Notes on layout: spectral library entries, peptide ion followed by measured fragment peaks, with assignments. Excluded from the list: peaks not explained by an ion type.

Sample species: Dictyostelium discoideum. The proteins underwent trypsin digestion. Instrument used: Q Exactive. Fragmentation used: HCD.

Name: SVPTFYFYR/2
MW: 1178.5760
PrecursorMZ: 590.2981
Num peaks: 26
120.0815 25 immonium F
136.0764 16 immonium Y
158.0930 3 y1-NH3
159.1133 100 a2
171.1134 58 internal PT-CO
175.1194 21 y1
181.0977 21 internal PT-H2O
187.1089 14 b2
197.1282 4 internal VP
199.1084 33 internal PT
221.1294 11 internal TF-CO
249.1246 3 internal TF
283.1452 8 internal FY-CO
311.1395 8 internal FY
321.1566 8 y2-NH3
328.1667 11 internal PTF-H2O
338.1837 5 y2
346.1778 8 internal PTF
468.2262 8 y3-NH3
485.2503 16 y3
497.2476 15 y7^2
509.2384 3 internal PTFY
648.3177 31 y4
795.3854 88 y5
896.4333 60 y6
993.4872 52 y7
P(correct): 99%

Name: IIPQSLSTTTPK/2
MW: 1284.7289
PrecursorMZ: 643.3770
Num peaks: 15
129.1027 40 y1-H2O
147.1128 17 y1
198.1245 36 internal PQ-CO
199.1813 78 a2
226.1194 99 internal PQ
226.1550 12 y2-H2O
244.1659 43 y2
313.1519 14 internal PQS
521.7808 32 y10-NH3^2
530.2897 100 y10^2
634.3493 23 y6
747.4274 10 y7
834.4612 90 y8
962.5068 17 y9
1059.5791 85 y10
P(correct): 99%

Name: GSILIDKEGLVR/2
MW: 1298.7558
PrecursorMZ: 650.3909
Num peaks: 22
102.0556 6 immonium E
175.1217 24 y1
199.1812 16 internal IL-CO
201.1238 4 internal SI
227.1763 6 internal IL
230.1506 6 a3
240.1351 83 b3-H2O
258.1462 64 b3
343.2346 22 a4
351.2193 4 y6^2
371.2305 31 b4
420.2263 5 b8-NH3^2
444.2939 37 y4
465.2775 17 y8^2
521.8171 20 y9^2
522.3211 20 y9^2+i
573.3364 20 y5
701.4324 54 y6
799.4318 5 y7-NH3
816.4579 100 y7
929.5460 79 y8
1042.6360 31 y9
P(correct): 99%

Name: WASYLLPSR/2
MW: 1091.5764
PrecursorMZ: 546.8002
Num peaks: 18
86.0974 70 immonium L/I
136.0766 16 immonium Y
159.0924 100 immonium W
175.1196 23 y1
185.0933 6 internal PS
223.1092 10 internal SY-CO
230.1295 46 a2
251.1036 8 internal SY
258.1253 25 b2
327.1464 6 b3-H2O
342.1780 21 y3-NH3
345.1569 7 b3
359.2032 54 y3
472.2883 40 y4
585.3719 46 y5
748.4356 26 y6
835.4699 98 y7
906.5065 45 y8
P(correct): 99%

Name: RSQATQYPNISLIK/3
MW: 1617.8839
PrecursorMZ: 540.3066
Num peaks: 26
129.1028 24 y1-H2O
130.0868 6 y1-NH3
136.0763 100 immonium Y
147.1133 10 y1
173.1278 5 internal IS-CO
201.1233 5 internal IS
212.1033 37 internal PN
228.1359 8 internal NI
263.6410 26 b5-H2O^2
264.1373 7 b5-NH3^2
327.6681 6 b6-H2O^2
372.2014 8 b3
412.2186 8 internal PNIS
415.2429 11 a4
443.2372 26 b4
460.3138 10 y4
525.3075 18 internal PNISL
526.2738 9 b5-H2O
544.2856 20 b5
644.3521 33 a6
672.3442 74 b6
687.4346 11 y6
784.4909 52 y7
807.4136 12 a7
835.4109 8 b7
947.5627 8 y8
P(correct): 99%